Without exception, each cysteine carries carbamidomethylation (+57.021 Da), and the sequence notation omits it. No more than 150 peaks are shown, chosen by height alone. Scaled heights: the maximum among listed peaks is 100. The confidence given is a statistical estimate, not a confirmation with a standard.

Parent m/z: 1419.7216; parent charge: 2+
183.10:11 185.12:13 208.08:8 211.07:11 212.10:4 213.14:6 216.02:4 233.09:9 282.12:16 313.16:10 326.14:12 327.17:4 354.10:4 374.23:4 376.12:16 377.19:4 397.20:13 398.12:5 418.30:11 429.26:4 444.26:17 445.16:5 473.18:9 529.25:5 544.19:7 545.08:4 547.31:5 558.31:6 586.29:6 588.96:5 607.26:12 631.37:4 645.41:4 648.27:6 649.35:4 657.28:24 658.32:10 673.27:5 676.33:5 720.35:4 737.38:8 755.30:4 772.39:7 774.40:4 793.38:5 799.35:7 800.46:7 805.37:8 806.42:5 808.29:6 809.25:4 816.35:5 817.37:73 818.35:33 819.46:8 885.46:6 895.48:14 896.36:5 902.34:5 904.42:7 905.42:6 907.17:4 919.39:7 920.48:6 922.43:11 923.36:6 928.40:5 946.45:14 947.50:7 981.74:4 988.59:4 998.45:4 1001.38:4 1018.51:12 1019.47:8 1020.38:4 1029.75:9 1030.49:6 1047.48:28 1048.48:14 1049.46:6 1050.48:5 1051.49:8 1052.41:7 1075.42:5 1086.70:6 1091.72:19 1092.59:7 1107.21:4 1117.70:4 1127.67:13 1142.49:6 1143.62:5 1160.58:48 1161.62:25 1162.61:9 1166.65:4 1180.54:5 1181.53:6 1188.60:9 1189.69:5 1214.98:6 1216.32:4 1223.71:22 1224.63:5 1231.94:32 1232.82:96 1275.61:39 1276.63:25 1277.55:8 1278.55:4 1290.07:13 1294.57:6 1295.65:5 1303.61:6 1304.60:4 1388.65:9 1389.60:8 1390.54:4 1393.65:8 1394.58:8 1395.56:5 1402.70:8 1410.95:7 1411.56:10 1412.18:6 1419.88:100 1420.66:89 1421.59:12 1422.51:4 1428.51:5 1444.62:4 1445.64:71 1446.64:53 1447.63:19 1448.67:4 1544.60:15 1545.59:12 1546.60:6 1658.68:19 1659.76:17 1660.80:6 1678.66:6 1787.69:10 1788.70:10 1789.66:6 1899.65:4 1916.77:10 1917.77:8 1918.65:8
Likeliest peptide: FIDPLAK[Label:13C(6)15N(2)]EEENVGIDITEPLYMQR[Label:13C(6)15N(4)] [firm, 99%]
Elemental formula: C114[13C]12H198N24[15N]6O41S
Intensity explained: 45%
Bonds covered: 22 of 23
Source protein: DNA replication licensing factor MCM4 (MCM4, P33991)
Residues: 173-196
Protein's organism: Homo sapiens
Interpreted peaks:
| m/z | ion |
|---|---|
| 817.37 | y6 |
| 1445.64 | y12 |
| 1446.64 | y12 13C |
| 1160.58 | y9 |
| 1275.61 | y10 |
| 818.35 | y6 13C |
| 1231.94 | y21++ |
| 1047.48 | y8 |
| 1161.62 | y9 13C |
| 657.28 | b6 |
| 1658.68 | y14 |
| 1091.72 | y18++ |
| 1659.76 | y14 13C |
| 444.26 | y3 |
| 376.12 | b3 |
| 946.45 | y7 |
| 1048.48 | y8 13C |
| 185.12 | y1 |
| 1290.07 | y22++ |
| 607.26 | y4 |
| 922.43 | b8 |
| 313.16 | y2 |
| 1916.77 | y16 |
| 658.32 | b6 13C |
| 1388.65 | y11 |
| 233.09 | a2 |
| 473.18 | b4 |
| 1051.49 | b9 |
| 1917.77 | y16 13C |
| 1394.58 | b12 13C |
| 1393.65 | b12 |
| 1389.60 | y11 13C |
| 799.35 | y6-H2O |
| 1052.41 | b9 13C |
| 947.50 | y7 13C |
| 904.42 | b8-H2O |
| 558.31 | a5 |
| 1294.57 | b11 |
| 586.29 | b5 |
| 923.36 | b8 13C |
| 1030.49 | y8-NH3 |
| 1142.49 | y9-H2O |
| 928.40 | y7-H2O |
| 1180.54 | b10 |
| 1295.65 | b11 13C |
| 793.38 | b7 |
| 377.19 | b3 13C |
| 720.35 | y5 |

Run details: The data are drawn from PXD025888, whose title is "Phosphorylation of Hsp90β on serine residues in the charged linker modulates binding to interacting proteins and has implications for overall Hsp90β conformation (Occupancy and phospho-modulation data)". The specimen is from Homo sapiens. The mass spectrometer was Orbitrap Fusion. Fragment m/z values are accurate only to about 0.5.